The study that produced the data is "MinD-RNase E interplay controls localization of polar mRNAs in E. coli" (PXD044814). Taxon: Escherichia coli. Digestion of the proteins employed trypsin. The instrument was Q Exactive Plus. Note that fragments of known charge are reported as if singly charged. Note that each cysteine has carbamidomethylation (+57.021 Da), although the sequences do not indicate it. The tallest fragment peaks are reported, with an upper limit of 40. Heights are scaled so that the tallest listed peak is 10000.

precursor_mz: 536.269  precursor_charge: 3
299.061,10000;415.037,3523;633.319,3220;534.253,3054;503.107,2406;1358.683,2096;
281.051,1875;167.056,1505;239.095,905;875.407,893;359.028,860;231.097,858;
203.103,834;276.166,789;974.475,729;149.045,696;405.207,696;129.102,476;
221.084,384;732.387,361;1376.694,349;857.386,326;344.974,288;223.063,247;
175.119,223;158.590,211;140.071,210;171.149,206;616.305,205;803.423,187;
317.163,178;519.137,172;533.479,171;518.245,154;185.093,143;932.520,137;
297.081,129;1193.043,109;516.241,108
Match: TEQEKTSAVVEETR
ID confidence: confident
Modifications: none
Formula: C65H111N19O28
Matched intensity: 37%
Bonds covered: 8 of 13
Species: Escherichia coli
Neutral mass: 1605.785 Da
Residues the ladder does not order: T1-E2, Q3-S7
Identified fragments:
m/z 175.12: y1
m/z 203.10: a2
m/z 231.10: b2
m/z 276.17: y2
m/z 317.16: y5++
m/z 405.21: y3
m/z 516.24: y4-H2O
m/z 534.25: y4
m/z 633.32: y5
m/z 732.39: y6
m/z 803.42: y7
m/z 875.41: b8
m/z 974.48: b9
m/z 1358.68: y12-H2O
m/z 1376.69: y12